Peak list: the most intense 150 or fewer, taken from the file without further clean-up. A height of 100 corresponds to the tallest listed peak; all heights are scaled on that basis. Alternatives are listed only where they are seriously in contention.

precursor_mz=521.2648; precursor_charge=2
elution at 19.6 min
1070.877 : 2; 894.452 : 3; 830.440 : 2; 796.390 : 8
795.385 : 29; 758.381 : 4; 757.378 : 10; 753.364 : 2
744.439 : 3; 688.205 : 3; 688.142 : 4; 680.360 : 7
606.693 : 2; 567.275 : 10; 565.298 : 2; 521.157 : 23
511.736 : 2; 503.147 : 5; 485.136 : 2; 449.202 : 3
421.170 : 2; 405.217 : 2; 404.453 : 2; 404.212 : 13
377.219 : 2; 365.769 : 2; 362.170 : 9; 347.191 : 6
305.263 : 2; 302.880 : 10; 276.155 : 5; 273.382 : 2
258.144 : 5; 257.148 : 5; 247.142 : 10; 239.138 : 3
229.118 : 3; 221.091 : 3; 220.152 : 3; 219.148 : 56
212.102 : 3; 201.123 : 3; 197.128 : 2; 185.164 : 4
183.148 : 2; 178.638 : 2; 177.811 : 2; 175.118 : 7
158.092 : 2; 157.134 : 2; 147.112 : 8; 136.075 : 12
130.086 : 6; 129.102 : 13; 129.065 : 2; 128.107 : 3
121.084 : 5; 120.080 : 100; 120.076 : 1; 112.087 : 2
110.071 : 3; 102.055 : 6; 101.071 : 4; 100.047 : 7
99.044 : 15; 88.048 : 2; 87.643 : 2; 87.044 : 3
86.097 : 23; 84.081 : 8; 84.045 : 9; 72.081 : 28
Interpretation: FVDLYGAQ[+0.9840]K (0.99)
Modified residues: deamidation on Q8 | Formula: C49H72N10O15 | Calculated mass: 1040.5179 Da | Precursor error: -2.7 ppm | Share of listed intensity explained: 70% | Cleavages seen: 8 of 8 | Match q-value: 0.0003 | Protein's organism: Mus musculus | Measured neutral mass: 1040.515 Da
Peak annotations: [(72.08, "immonium V"), (84.08, "immonium K-17"), (86.10, "immonium L/I"), (101.07, "internal GA-28"), (120.08, "immonium F"), (121.08, "immonium F 13C"), (129.07, "internal GA"), (129.10, "y1-18"), (130.09, "y1-17"), (136.08, "immonium Y"), (147.11, "y1"), (201.12, "internal DL-28"), (219.15, "a2"), (220.15, "a2 13C"), (221.09, "internal YG"), (229.12, "internal DL"), (247.14, "b2"), (258.14, "y2-18"), (276.16, "y2"), (347.19, "y3"), (362.17, "b3"), (404.21, "y4"), (405.22, "y4 13C"), (421.17, "internal YGAQ[+0.9840]"), (449.20, "internal DLYG"), (567.28, "y5"), (680.36, "y6"), (795.39, "y7"), (796.39, "y7 13C"), (894.45, "y8")]

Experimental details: Species: Mus musculus. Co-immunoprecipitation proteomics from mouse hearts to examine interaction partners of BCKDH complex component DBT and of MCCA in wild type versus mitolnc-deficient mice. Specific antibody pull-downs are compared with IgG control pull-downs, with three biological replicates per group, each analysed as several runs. Sample details: genotype: wild type; treatment: anti-DBT antibody pull-down. Enzyme used for proteolysis: trypsin. Precursors were fragmented using HCD; instrument: Q Exactive.